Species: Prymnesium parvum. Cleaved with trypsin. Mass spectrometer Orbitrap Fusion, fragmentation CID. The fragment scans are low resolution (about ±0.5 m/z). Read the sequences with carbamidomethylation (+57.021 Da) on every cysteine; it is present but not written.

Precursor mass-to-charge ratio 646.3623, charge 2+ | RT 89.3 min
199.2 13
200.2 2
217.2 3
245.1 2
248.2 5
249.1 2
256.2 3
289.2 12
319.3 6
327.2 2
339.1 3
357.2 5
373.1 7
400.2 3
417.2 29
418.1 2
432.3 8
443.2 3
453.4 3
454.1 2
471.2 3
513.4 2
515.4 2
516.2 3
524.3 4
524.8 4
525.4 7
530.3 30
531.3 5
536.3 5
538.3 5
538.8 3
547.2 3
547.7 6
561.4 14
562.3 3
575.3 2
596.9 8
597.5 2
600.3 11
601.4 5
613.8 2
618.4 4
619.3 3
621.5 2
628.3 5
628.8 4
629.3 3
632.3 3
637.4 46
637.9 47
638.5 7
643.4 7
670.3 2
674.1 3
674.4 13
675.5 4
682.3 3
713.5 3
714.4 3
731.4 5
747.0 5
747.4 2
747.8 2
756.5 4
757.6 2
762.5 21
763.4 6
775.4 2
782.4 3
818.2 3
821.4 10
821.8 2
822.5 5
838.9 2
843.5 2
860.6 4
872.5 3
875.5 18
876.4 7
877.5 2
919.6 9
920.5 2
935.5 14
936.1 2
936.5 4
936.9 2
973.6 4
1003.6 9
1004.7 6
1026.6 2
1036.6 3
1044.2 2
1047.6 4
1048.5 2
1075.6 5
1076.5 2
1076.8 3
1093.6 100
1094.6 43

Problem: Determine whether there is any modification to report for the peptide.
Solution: No reportable modification.

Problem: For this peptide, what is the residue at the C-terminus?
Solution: Arginine (R)

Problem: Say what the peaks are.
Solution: 289.2 y2 | 417.2 y3 | 530.3 y4 | 643.4 y5 | 756.5 y6 | 919.6 y7 | 1047.6 y8 | 245.1 b2 | 373.1 b3 | 536.3 b4 | 762.5 b6 | 875.5 b7 | 1003.6 b8 | 632.3 b5-NH3 | 217.2 a2 | 637.4 parent-H2O(2+) | 418.1 y3+i | 531.3 y4+i | 757.6 y6+i | 763.4 b6+i | 876.4 b7+i | 920.5 y7+i | 1004.7 b8+i | 1048.5 y8+i

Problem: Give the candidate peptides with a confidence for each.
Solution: MIQYLLLQNR
Assignment confidence: almost certain

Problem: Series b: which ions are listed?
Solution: b2, b3, b4, b6, b7 and b8.

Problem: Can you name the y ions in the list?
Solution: y2, y3, y4, y5, y6, y7 and y8.